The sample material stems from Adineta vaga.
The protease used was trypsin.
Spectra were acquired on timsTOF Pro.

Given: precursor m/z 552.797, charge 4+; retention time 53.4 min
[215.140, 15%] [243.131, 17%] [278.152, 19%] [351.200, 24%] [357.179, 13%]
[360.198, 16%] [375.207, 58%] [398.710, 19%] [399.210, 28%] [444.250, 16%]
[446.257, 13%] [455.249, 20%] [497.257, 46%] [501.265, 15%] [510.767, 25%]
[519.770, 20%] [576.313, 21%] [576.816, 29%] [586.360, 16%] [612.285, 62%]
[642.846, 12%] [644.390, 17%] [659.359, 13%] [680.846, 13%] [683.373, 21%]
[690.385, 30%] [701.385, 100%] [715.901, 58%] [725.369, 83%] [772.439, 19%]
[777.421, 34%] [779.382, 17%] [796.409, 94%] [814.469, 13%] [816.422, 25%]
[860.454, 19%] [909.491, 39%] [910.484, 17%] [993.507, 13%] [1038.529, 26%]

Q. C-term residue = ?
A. Arginine, i.e. R.

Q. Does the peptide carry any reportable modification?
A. Nope.

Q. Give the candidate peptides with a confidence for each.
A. KKLESDINELEIALDHANR [0.99]

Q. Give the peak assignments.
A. 351.200: b6^2+; 357.179: int INE; 360.198: y3; 398.710: y7^2+; 455.249: y8^2+; 497.257: y4; 510.767: y9-H2O^2+; 519.770: y9^2+; 576.313: y10^2+; 576.816: b10-H2O^2+; 586.360: b5; 612.285: y5; 683.373: b6-H2O; 701.385: b6; 725.369: y6; 779.382: y7-NH3; 796.409: y7; 814.469: b7; 909.491: y8; 1038.529: y9